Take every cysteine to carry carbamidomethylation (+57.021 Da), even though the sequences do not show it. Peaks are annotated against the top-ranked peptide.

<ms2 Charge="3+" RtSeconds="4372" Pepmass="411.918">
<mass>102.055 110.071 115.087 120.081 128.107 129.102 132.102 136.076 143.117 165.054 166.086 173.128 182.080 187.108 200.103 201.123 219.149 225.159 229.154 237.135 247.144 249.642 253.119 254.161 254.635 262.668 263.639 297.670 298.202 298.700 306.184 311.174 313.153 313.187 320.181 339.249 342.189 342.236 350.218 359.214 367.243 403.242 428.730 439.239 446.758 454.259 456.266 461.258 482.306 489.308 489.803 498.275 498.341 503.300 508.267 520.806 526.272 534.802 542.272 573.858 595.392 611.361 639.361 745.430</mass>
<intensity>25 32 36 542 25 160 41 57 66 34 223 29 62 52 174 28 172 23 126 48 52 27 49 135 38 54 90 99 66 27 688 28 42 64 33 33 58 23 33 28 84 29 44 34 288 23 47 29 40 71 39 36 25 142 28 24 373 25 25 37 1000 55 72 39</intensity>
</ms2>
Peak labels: y1 132.102; y2 229.154; b5-H2O++ 254.635; b5++ 263.639; y5++ 298.202; b6-H2O++ 311.174; b6++ 320.181; internal-RQG 342.189; y3 342.236; internal-LPR 367.243; internal-PRQG 439.239; b8++ 446.758; a5 498.275; y4 498.341; b9++ 503.300; b5-H2O 508.267; b5 526.272; y10++ 573.858; y5 595.392; a6 611.361; b6 639.361
Proposed sequence: SPRQGLPRIPL (0.99)
Modified residues: none
Formula: C55H96N18O14
Intensity explained: 43%
Protein match: E3 ubiquitin-protein ligase MIB2 (MIB2, Q96AX9)
Position in protein: 144-154
Taxon: Homo sapiens
Order taken from the database: P2-G5

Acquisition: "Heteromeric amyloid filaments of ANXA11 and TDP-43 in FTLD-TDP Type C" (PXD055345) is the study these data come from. Species: Homo sapiens. Recorded for this sample: material: prefrontal cortex, sarkosyl-insoluble filament extract; clinical group: FTLD-TDP type C; extract: sarkosyl-insoluble, chymotrypsin digest; fraction: 2. Digest: chymotrypsin. Data were collected with HCD fragmentation on Q Exactive Plus.